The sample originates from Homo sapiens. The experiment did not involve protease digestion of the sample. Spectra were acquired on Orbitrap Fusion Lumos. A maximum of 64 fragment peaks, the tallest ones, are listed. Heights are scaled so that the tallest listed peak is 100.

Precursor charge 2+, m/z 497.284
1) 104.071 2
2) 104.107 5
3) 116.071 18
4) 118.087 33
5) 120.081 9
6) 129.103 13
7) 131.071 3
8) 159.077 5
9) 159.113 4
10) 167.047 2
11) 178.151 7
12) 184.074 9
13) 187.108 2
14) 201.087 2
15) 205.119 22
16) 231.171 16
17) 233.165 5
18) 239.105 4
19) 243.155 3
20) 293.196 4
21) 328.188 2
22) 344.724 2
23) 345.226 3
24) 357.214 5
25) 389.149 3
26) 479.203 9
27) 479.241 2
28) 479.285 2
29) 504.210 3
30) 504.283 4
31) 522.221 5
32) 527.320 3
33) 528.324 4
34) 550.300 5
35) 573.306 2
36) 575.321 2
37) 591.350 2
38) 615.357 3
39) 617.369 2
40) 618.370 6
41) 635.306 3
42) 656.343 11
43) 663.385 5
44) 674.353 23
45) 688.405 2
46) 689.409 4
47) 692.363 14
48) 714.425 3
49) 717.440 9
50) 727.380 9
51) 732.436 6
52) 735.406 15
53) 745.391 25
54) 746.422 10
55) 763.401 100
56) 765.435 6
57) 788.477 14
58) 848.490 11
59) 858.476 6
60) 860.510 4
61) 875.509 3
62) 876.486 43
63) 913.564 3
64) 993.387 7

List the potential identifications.
KLDFSTALV
Posterior probability: 99%

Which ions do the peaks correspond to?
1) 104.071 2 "none"
2) 104.107 5 "none"
3) 116.071 18 "none"
4) 118.087 33 "y(1)"
5) 120.081 9 "imm. F"
6) 129.103 13 "none"
7) 131.071 3 "none"
8) 159.077 5 "none"
9) 159.113 4 "none"
10) 167.047 2 "none"
11) 178.151 7 "none"
12) 184.074 9 "none"
13) 187.108 2 "none"
14) 201.087 2 "none"
15) 205.119 22 "none"
16) 231.171 16 "y(2)"
17) 233.165 5 "none"
18) 239.105 4 "none"
19) 243.155 3 "none"
20) 293.196 4 "none"
21) 328.188 2 "none"
22) 344.724 2 "none"
23) 345.226 3 "none"
24) 357.214 5 "b(3)"
25) 389.149 3 "none"
26) 479.203 9 "none"
27) 479.241 2 "none"
28) 479.285 2 "none"
29) 504.210 3 "none"
30) 504.283 4 "b(4)"
31) 522.221 5 "none"
32) 527.320 3 "none"
33) 528.324 4 "none"
34) 550.300 5 "none"
35) 573.306 2 "b(5)-H2O"
36) 575.321 2 "none"
37) 591.350 2 "none"
38) 615.357 3 "none"
39) 617.369 2 "none"
40) 618.370 6 "none"
41) 635.306 3 "none"
42) 656.343 11 "none"
43) 663.385 5 "none"
44) 674.353 23 "b(6)-H2O"
45) 688.405 2 "none"
46) 689.409 4 "none"
47) 692.363 14 "b(6)"
48) 714.425 3 "none"
49) 717.440 9 "none"
50) 727.380 9 "none"
51) 732.436 6 "none"
52) 735.406 15 "a(7)"
53) 745.391 25 "b(7)-H2O"
54) 746.422 10 "none"
55) 763.401 100 "b(7)"
56) 765.435 6 "none"
57) 788.477 14 "none"
58) 848.490 11 "a(8)"
59) 858.476 6 "b(8)-H2O"
60) 860.510 4 "none"
61) 875.509 3 "none"
62) 876.486 43 "b(8)"
63) 913.564 3 "none"
64) 993.387 7 "none"

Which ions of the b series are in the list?
b3, b4, b6, b7 and b8.